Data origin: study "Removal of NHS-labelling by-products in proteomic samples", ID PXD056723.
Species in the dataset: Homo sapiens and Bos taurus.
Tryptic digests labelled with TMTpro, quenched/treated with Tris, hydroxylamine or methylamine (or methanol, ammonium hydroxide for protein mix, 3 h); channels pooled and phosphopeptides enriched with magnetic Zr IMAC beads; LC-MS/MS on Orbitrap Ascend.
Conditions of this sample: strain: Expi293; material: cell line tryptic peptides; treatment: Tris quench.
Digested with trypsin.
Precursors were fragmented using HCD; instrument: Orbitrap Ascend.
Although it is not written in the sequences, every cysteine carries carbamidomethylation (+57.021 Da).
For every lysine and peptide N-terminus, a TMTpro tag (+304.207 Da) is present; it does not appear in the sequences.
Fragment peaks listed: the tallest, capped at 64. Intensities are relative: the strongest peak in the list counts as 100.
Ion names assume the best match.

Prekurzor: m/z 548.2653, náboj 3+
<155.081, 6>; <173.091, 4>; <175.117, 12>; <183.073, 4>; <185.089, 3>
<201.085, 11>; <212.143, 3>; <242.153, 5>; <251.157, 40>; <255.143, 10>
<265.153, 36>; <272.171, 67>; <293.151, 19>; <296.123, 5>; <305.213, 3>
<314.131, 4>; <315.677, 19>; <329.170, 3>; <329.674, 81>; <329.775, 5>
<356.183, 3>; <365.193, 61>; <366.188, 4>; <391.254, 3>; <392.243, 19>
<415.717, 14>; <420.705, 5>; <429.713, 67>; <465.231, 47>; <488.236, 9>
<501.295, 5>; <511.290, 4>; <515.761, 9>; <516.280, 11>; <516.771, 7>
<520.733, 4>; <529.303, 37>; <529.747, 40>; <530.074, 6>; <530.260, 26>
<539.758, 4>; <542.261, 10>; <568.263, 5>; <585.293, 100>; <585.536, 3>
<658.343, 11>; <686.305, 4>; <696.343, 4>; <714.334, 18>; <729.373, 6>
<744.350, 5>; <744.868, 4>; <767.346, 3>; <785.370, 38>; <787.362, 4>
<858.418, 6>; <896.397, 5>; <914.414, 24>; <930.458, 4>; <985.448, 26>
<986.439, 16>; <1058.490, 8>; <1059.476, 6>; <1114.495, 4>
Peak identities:
  175.117 y1 +R
  272.171 y2 +P
  488.236 y4 +SE
  585.293 y5 +P
  293.151 y5^2
  714.334 y6 +E
  785.370 y7 +A
  914.414 y8 +E
  985.448 y9 +A
  1114.495 y10 +E
  392.243 b1 +S
  529.303 b2 +H
  265.153 b2^2
  658.343 b3 +E
  329.674 b3^2
  729.373 b4 +A
  365.193 b4^2
  858.418 b5 +E
  429.713 b5^2
  465.231 b6^2 +A
  1058.490 b7 +E
  529.747 b7^2
  255.143 y2-17
  568.263 y5-17
  896.397 y8-18
  511.290 b2-18
  356.183 b4-18^2
  420.705 b5-18^2
  542.261 parent-18^3
  173.091 int. EA-28
  183.073 int. EA-18
  185.089 int. PS
  201.085 int. EA
  296.123 int. EPS-18
  314.131 int. EPS
  305.213 cleaved tag
Best candidate: SHEAEAEPSEPR
ID confidence: secure, 99%
Close rivals: -
Modified residues: only the fixed ones
Chemical formula: C62[13C]7H108N18[15N]2O26
Error: -10.9 ppm
Intensity explained: 78%
Cleavages seen: 10 of 11
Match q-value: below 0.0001
Measured neutral mass: 1641.774 Da